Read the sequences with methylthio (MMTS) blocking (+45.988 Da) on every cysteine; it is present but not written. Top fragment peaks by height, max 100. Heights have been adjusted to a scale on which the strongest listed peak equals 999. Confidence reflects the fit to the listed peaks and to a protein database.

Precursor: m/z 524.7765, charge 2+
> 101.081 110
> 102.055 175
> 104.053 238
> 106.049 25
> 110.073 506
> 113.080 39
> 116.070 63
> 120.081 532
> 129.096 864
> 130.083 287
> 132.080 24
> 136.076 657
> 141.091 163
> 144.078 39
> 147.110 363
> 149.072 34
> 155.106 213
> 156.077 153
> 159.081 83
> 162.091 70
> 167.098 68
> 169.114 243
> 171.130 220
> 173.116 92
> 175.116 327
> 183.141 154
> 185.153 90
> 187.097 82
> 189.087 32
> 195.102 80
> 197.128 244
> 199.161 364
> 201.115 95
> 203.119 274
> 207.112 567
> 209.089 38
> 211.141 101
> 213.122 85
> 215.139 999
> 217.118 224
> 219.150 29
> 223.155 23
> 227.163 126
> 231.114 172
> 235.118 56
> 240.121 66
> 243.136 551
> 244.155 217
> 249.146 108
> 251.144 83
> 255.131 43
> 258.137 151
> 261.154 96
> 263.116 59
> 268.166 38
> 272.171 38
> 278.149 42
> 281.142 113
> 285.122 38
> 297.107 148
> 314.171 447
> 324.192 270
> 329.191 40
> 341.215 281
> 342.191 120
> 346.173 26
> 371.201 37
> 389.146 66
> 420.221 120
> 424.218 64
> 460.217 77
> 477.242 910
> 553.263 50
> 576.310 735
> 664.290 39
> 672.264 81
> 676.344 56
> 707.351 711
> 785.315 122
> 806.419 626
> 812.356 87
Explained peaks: {"420.221": "y4+", "477.242": "y5+ +G", "576.310": "y6+ +V", "707.351": "y7+ +M", "806.419": "y8+ +V", "243.136": "b2+ +EI", "346.173": "y3-NH3+", "460.217": "y5-NH3+", "324.192": "b3-H2O+", "102.055": "a1+", "215.139": "a2+", "104.053": "immonium M"}
Sequences that fit:
1. EIVMVGGSTR | very strong, 99%
Modified residues: none
Molecular formula: C43H77N13O15S
Calculated monoisotopic mass: 1047.5383 Da
Precursor error: +0.2 ppm
Matched intensity: 34%
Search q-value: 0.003
Source protein: Chaperone protein DnaK (dnaK, A8FLH2)
Residues: 330-339
Species: Campylobacter jejuni

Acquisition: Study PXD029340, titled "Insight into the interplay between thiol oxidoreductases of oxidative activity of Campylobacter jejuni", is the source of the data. The material is from Campylobacter jejuni subsp. jejuni 81116. Experimental condition: strain: 81116; genome: CP000814; material: cells; extract: periplasmic proteins (osmotic shock, TCA precipitation); medium: BHI with 5% fetal bovine serum; time: 16-18 h; setting: microaerobic, 37 °C. Proteins were proteolysed with trypsin. Spectrometer: Q Exactive.